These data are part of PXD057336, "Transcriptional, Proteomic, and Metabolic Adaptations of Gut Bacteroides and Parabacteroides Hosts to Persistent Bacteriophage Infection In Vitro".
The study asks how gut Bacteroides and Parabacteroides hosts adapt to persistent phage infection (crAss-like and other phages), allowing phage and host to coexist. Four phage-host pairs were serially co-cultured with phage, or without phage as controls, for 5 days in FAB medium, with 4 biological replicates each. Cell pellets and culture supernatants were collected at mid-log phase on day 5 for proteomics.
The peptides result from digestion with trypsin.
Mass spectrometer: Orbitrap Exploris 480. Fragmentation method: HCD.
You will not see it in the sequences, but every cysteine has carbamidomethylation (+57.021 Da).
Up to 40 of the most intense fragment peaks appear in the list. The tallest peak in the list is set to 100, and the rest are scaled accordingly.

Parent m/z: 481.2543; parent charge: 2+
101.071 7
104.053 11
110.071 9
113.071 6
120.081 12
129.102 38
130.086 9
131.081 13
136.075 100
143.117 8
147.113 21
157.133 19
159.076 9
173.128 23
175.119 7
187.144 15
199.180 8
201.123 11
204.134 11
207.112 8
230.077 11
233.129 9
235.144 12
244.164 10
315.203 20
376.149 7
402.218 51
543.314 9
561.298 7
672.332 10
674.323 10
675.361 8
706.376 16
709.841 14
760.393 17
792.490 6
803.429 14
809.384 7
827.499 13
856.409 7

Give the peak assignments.
129.10 (y1-H2O) | 130.09 (y1-NH3) | 131.08 (a2) | 136.08 (imm(Y)) | 147.11 (y1) | 159.08 (b2) | 201.12 (y2-NH3) | 315.20 (y3) | 376.15 (PYD internal) | 402.22 (y7(2+)) | 543.31 (y5) | 706.38 (y6) | 803.43 (y7)

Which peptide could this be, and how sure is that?
GTPYDIPAK
Match probability: 99%
Lower-ranked matches: -

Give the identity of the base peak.
m/z 136.075 corresponds to imm(Y), i.e. the immonium ion of tyrosine.

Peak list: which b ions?
b2.